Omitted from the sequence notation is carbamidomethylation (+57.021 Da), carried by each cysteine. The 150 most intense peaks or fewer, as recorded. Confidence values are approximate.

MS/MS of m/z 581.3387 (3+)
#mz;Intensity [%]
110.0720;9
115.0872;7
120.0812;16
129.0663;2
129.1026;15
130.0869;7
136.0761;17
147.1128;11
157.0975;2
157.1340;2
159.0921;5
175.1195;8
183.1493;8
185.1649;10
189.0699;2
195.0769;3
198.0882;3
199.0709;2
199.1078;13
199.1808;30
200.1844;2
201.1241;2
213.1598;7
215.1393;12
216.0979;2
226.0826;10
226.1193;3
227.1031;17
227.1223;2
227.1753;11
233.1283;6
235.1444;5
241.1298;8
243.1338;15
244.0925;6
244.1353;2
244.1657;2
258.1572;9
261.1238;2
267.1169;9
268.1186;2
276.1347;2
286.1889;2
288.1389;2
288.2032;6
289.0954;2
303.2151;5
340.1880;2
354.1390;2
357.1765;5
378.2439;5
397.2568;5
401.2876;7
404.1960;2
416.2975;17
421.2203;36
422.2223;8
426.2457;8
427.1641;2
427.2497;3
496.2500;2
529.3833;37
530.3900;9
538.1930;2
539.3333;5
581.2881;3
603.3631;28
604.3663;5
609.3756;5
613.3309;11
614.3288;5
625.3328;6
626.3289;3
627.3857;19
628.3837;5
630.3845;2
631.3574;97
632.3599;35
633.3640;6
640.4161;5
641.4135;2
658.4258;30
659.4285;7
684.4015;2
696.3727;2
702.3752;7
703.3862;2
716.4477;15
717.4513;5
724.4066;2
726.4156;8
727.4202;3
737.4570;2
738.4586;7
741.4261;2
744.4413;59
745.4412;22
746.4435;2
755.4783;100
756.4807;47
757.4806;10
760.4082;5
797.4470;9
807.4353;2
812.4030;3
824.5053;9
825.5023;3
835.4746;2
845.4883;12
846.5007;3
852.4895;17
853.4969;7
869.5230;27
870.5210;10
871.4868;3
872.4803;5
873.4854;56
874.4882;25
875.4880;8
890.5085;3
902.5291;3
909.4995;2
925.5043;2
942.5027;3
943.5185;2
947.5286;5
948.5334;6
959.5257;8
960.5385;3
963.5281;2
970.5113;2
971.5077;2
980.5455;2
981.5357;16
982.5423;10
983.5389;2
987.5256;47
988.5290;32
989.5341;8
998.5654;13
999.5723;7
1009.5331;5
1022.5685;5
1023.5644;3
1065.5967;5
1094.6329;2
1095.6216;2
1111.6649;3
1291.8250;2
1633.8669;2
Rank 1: TRYPILENPEILRK (0.99)
Mods: none | Chemical formula: C79H132N22O22 | Theoretical neutral mass: 1740.9887 Da | Matched intensity: 76% | Observed mass: 1740.994 Da
Identified fragments:
m/z 129.1026: y1-H2O
m/z 130.0869: y1-NH3
m/z 136.0761: Y immonium
m/z 147.1128: y1
m/z 199.1078: int(PE-CO)
m/z 199.1808: int(IL-CO)
m/z 200.1844: int(IL-CO) 13C
m/z 215.1393: int(LE-CO)
m/z 216.0979: int(EN-CO)
m/z 226.0826: int(EN-H2O)
m/z 227.1031: int(PE)
m/z 227.1753: int(IL)
m/z 233.1283: int(YP-CO)
m/z 241.1298: b2-NH3
m/z 243.1338: int(LE)
m/z 244.0925: int(EN)
m/z 244.1353: int(LE) 13C
m/z 258.1572: b2
m/z 261.1238: int(YP)
m/z 286.1889: y2-NH3
m/z 303.2151: y2
m/z 340.1880: int(PEI)
m/z 357.1765: int(LEN)
m/z 378.2439: y6^2+
m/z 404.1960: b3-NH3
m/z 416.2975: y3
m/z 421.2203: b3
m/z 422.2223: b3 13C
m/z 529.3833: y4
m/z 530.3900: y4 13C
m/z 603.3631: a5
m/z 604.3663: a5 13C
m/z 609.3756: int(PEILR)
m/z 631.3574: b5
m/z 632.3599: b5 13C
m/z 633.3640: b5 13C2
m/z 640.4161: y5-H2O
m/z 641.4135: y5-H2O 13C
m/z 658.4258: y5
m/z 659.4285: y5 13C
m/z 716.4477: a6
m/z 717.4513: a6 13C
m/z 738.4586: y6-NH3
m/z 744.4413: b6
m/z 745.4412: b6 13C
m/z 746.4435: b6 13C2
m/z 755.4783: y6
m/z 756.4807: y6 13C
m/z 757.4806: y6 13C2
m/z 845.4883: a7
m/z 852.4895: y7-NH3
m/z 853.4969: y7-NH3 13C
m/z 869.5230: y7
m/z 870.5210: y7 13C
m/z 873.4854: b7
m/z 874.4882: b7 13C
m/z 875.4880: b7 13C2
m/z 980.5455: y8-H2O
m/z 981.5357: y8-NH3
m/z 982.5423: y8-NH3 13C
m/z 983.5389: y8-NH3 13C2
m/z 987.5256: b8
m/z 988.5290: b8 13C
m/z 989.5341: b8 13C2
m/z 998.5654: y8
m/z 999.5723: y8 13C
m/z 1094.6329: y9-NH3

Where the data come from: The material is from Homo sapiens. The sample: strain: HEK293T; material: cells; method: Q Exactive, data-dependent MS/MS. The peptides come from proteins digested with trypsin. Fragmentation by HCD.